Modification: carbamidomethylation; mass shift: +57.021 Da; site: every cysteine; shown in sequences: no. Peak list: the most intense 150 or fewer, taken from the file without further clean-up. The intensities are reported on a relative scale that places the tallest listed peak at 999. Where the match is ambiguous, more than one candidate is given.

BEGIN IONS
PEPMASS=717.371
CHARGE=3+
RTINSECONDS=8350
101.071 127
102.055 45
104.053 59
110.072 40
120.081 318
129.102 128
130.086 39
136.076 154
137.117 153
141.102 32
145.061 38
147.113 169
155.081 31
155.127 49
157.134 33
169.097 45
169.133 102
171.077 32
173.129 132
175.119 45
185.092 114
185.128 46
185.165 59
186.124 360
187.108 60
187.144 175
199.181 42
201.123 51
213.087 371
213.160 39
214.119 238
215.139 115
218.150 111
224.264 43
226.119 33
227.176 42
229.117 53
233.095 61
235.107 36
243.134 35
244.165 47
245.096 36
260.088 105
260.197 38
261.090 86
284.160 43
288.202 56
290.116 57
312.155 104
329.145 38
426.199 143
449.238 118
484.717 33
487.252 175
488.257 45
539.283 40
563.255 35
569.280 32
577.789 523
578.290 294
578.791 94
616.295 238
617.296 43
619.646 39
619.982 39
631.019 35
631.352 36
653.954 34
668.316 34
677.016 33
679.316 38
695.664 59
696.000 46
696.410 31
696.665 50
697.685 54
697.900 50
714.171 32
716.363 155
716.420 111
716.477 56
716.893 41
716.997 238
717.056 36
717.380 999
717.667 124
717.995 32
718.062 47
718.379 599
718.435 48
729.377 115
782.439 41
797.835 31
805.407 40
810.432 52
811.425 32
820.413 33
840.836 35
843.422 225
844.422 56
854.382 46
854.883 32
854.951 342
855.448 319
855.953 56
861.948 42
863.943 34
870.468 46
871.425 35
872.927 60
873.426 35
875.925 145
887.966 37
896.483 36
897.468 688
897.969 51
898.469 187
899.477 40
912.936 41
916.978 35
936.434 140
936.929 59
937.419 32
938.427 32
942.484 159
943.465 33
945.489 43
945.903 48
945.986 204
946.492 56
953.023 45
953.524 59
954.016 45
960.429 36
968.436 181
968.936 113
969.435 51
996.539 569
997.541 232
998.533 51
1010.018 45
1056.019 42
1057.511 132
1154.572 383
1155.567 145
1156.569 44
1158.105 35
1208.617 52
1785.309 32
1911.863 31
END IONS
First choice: VSGPKVDVDVPDVNIEGPDAK, 0.99
PTMs: none | Molecular formula: C93H152N24O34 | Theoretical neutral mass: 2149.0903 Da | Matched intensity: 36% | Backbone bonds with an ion: 12 of 20 | Protein's organism: Homo sapiens | Measured neutral mass: 2149.091 Da | Residues the ladder does not order: V1-S2, G3-V8, G17-D19
Interpreted peaks: 102.055 [imm E]; 129.102 [y1-H2O]; 130.086 [y1-NH3]; 147.113 [y1]; 169.097 [b2-H2O]; 187.108 [b2]; 201.123 [y2-NH3]; 218.150 [y2]; 226.119 [b3-H2O]; 312.155 [internal-DVP]; 329.145 [internal-DVN]; 426.199 [internal-PDVN]; 449.238 [b9(2+)]; 487.252 [y5]; 488.257 [y5 iso1]; 539.283 [internal-PDVNI]; 569.280 [y11-NH3(2+)]; 577.789 [y11(2+)]; 578.290 [y11(2+) iso1]; 578.791 [y11(2+) iso2]; 616.295 [y6]; 617.296 [y6 iso1]; 729.377 [y7]; 782.439 [b8]; 843.422 [y8]; 844.422 [y8 iso1]; 897.468 [b9]; 898.469 [b9 iso1]; 899.477 [b9 iso2]; 942.484 [y9]; 996.539 [b10]; 997.541 [b10 iso1]; 1057.511 [y10]; 1154.572 [y11]; 1155.567 [y11 iso1]; 1156.569 [y11 iso2]; 1208.617 [b12]

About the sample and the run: organism=Homo sapiens. Experimental condition: material: cells; strain: 143B.TK- and its rho0 derivative (mixed); method: SILAC labelling, Q Exactive; silac mix: rho0 cells versus parental 143B.TK- cells. Fragmentation was carried out by HCD.